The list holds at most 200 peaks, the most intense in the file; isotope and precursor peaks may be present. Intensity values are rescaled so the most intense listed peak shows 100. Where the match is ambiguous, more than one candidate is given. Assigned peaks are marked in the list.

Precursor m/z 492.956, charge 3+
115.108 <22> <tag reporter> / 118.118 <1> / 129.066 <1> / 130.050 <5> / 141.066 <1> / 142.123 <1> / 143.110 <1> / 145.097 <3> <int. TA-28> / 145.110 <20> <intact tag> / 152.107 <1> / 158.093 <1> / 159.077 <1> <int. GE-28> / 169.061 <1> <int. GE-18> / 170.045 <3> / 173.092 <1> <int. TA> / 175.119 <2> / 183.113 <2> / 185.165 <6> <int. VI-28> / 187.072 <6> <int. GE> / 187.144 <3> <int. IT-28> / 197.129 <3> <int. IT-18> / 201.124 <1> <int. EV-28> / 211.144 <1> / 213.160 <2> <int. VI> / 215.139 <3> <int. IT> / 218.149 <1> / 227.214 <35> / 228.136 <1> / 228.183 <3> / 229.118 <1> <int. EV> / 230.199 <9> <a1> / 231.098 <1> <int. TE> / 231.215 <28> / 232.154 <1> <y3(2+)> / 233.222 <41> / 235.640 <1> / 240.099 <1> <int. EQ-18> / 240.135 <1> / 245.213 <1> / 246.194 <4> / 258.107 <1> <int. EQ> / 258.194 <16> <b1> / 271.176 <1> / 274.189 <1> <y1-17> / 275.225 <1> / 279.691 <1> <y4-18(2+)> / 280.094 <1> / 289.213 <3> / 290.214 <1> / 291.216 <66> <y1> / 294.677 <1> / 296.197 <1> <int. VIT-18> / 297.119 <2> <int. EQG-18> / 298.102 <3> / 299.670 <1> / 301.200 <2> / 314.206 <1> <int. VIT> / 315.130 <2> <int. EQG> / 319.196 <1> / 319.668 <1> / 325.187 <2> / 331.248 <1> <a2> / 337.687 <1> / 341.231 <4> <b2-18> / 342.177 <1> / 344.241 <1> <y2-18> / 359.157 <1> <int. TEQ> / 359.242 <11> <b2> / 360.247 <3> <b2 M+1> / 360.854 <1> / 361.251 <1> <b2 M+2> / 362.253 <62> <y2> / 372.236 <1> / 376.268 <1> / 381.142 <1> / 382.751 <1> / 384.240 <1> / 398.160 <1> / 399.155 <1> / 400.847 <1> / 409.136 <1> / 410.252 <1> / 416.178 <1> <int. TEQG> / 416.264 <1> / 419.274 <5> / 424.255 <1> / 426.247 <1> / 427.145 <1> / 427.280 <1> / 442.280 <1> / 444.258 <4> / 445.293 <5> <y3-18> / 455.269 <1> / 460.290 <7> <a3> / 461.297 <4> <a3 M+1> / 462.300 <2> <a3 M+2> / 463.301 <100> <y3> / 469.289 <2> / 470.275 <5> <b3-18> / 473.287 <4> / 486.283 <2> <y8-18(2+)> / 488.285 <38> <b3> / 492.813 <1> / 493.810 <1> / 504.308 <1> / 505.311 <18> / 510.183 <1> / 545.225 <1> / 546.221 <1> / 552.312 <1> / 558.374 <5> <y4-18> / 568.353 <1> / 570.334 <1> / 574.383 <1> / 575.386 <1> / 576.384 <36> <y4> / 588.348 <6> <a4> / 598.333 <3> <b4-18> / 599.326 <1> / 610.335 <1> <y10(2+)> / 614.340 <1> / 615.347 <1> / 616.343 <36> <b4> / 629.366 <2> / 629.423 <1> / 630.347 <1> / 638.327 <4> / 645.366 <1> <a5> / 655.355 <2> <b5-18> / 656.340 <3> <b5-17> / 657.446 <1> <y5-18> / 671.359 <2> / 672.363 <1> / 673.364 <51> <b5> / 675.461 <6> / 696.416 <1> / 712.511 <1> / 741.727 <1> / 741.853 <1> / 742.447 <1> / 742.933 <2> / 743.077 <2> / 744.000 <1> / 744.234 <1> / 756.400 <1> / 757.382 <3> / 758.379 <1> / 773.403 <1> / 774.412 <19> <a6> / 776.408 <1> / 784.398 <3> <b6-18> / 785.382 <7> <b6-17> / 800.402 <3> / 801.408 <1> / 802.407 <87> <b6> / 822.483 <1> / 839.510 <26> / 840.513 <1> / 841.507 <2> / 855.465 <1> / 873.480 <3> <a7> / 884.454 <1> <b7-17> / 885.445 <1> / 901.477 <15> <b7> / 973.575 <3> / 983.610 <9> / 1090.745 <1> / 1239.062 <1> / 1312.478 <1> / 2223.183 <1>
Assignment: (itraq4)-ITEQGEVITAK(itraq4) [99%]
Chemical formula: C59[13C]6H113N15[15N]2O21 | Intensity explained: 72% | Bonds covered: 10 of 10 | From protein: Phosphoenolpyruvate carboxylase (ppc, Q5F5A9) | Residues the ladder does not order: none

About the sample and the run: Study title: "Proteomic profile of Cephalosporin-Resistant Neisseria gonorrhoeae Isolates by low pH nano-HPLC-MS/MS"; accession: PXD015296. The specimen is from Neisseria gonorrhoeae. The study compares the whole-cell proteomes of three extended-spectrum cephalosporin-resistant Neisseria gonorrhoeae clinical isolates with the susceptible reference strain ATCC 49226 to explore resistance mechanisms. All four strains were labelled with iTRAQ 4plex, mixed, and fractionated by high-pH reversed-phase chromatography before low-pH nano-LC-MS/MS. Cells grown 20 h on GC agar, lysed in urea/SDS with sonication, reduced, alkylated, acetone-precipitated, trypsin-digested, iTRAQ 4plex labelled and pooled; high-pH RP fractionation into 12 fractions; nano-LC C18 on Q Exactive. Sample conditions: material: cells; medium: GC agar; time: 20 h growth; extract: whole-cell lysate, tryptic peptides; itraq channels: reference strain ATCC 49226 (114) and three cephalosporin-resistant clinical isolates (115, 116, 117). The proteins were cleaved with trypsin. The measurements were made on Q Exactive.